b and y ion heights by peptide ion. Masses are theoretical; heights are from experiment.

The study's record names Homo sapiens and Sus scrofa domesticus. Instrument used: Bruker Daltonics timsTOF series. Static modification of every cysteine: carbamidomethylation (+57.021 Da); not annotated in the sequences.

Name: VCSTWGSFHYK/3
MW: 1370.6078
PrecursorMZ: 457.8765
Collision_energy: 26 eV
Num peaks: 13
310.176 240 y2
347.138 171 b3
369.682 333 y6++
447.235 777 y3
448.186 139 b4
513.246 398 y8++
556.762 370 y9++
636.777 375 y10++
681.336 671 y5
738.357 999 y6
924.436 208 y7
1025.484 240 y8
1112.516 55 y9

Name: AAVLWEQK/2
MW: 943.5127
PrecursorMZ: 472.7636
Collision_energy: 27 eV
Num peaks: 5
404.214 391 y3
590.293 999 y4
703.377 807 y5
802.446 230 y6
873.483 459 y7

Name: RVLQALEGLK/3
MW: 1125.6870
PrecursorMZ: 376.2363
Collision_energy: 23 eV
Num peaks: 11
256.177 765 b2
260.197 756 y2
317.218 684 y3
369.261 999 b3
446.261 792 y4
497.319 90 b4
559.345 783 y5
568.357 639 b5
630.382 594 y6
681.441 576 b6
758.441 216 y7